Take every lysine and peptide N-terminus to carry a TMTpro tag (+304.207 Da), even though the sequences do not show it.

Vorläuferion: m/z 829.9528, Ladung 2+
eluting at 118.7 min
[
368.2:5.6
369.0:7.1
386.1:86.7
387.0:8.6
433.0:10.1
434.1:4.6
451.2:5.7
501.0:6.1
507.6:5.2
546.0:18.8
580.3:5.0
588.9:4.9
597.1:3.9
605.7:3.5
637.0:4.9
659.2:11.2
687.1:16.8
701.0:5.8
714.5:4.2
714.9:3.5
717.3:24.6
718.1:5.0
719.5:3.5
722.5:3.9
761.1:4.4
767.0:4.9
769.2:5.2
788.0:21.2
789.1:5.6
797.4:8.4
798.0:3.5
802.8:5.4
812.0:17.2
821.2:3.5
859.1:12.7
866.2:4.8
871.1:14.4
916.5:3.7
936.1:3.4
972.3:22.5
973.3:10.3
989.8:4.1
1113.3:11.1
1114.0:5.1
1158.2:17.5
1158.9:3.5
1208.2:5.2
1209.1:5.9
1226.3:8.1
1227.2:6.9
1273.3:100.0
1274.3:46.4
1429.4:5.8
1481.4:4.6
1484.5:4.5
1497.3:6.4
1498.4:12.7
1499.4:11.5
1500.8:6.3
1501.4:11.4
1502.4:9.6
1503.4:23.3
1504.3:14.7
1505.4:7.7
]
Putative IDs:
  QILEAIGEDPNR	secure
PTMs: only the fixed ones; Theoretical neutral mass: 1657.8960 Da; Matched intensity: 61%; Precursor neutral mass: 1657.891 Da
Fragment assignments: y3-NH3 at 369.0 | y3 at 386.1 | y3 13C at 387.0 | b1 at 433.0 | y4 at 501.0 | b2 at 546.0 | b3 at 659.2 | y6 at 687.1 | b4 at 788.0 | b4 13C at 789.1 | b5 at 859.1 | y8 at 871.1 | b6 at 972.3 | b6 13C at 973.3 | y10 at 1113.3 | b8 at 1158.2 | y11-H2O at 1208.2 | y11 at 1226.3 | y11 13C at 1227.2 | b9 at 1273.3 | b9 13C at 1274.3 | b11 at 1484.5

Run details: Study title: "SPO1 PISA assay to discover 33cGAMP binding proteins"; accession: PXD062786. This sample is of Bacillus phage SPO1 origin. Conditions of this sample: material: phage-infected cell lysate; extract: soluble protein after heat treatment (PISA); multiplexed conditions: buffer control, 3′3′-cGAMP 200 µM, 3′3′-cGG 200 µM; heat gradient 48–58 °C. Proteins were digested with trypsin. Recorded with CID fragmentation (instrument: Orbitrap Eclipse). MS2 resolution: low (0.5 m/z tolerance).